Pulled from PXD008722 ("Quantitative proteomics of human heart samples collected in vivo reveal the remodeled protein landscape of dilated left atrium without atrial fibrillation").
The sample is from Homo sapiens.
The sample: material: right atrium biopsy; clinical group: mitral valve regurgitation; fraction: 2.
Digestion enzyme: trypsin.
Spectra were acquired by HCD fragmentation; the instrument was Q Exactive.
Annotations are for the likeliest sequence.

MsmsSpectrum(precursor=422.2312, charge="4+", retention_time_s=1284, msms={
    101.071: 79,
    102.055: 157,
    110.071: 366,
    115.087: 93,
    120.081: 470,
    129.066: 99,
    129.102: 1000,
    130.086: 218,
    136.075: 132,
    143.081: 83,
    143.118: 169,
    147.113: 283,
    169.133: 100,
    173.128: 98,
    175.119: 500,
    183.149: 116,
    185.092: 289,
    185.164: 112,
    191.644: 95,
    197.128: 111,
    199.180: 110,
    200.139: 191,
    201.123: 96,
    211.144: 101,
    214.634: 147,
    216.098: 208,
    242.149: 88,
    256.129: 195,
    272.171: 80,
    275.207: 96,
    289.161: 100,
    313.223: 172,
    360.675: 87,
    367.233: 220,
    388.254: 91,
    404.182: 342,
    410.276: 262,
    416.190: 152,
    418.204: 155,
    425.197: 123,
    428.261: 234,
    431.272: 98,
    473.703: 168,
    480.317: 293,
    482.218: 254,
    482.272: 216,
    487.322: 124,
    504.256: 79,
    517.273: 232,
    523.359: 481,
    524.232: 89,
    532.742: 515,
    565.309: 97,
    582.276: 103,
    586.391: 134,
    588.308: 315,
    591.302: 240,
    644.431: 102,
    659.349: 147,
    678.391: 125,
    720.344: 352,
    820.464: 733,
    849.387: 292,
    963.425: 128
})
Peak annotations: y1 at 175.12, y3 at 431.27, y4 at 591.30, y5 at 720.34, y5^2 at 360.68, y6 at 849.39, y6^2 at 425.20, y7 at 963.43, y7^2 at 482.22, y8^2 at 532.74, y9^2 at 582.28, b2 at 200.14, b3 at 313.22, b4 at 410.28, b5 at 523.36, y6-18^2 at 416.19, y7-17^2 at 473.70, y8-17^2 at 524.23, b4-17^2 at 197.13, imm Q at 101.07, imm E at 102.06
First choice: AKIPLVTNEEC(+57.02)QKR
Match probability: 0.99
Calculated monoisotopic mass: 1684.8930 Da
Backbone bonds with an ion: 11 of 13
Protein match: Coagulation factor XI (F11, P03951)
Protein positions: 535-548
Observed mass: 1684.896 Da
Residues whose order the peaks leave open: A1-K2, Q12-K13